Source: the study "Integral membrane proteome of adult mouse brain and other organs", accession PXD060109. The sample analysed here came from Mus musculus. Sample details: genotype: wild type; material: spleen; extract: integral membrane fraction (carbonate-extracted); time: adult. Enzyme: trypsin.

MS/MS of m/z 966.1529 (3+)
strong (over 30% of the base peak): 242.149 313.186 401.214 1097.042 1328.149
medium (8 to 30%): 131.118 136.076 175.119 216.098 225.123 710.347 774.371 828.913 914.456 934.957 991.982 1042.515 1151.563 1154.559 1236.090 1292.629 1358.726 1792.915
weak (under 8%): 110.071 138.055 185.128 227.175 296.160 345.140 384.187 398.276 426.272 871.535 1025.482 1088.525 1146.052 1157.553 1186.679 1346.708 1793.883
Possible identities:
1. LQALYDPINPDRETLDQPSLTDPER, 0.75
2. IQALYDPINPDRETLDQPSLTDPER, 0.25
Observed mass: 2895.437 Da
Fragment matches (first sequence):
| m/z | ion |
|---|---|
| 136.08 | imm(Y) |
| 175.12 | y1 |
| 185.13 | internal AL |
| 225.12 | b2-NH3 |
| 242.15 | b2 |
| 296.16 | b3-NH3 |
| 313.19 | b3 |
| 384.19 | y3-NH3 |
| 398.28 | a4 |
| 401.21 | y3 |
| 426.27 | b4 |
| 828.91 | y14^2 |
| 914.46 | y8 |
| 934.96 | y16^2 |
| 1025.48 | y9-NH3 |
| 1042.52 | y9 |
| 1088.53 | y19-NH3^2 |
| 1097.04 | y19^2 |
| 1146.05 | y20-NH3^2 |
| 1154.56 | y20^2 |
| 1157.55 | y10 |
| 1236.09 | y21^2 |
| 1292.63 | y22^2 |
| 1328.15 | y23^2 |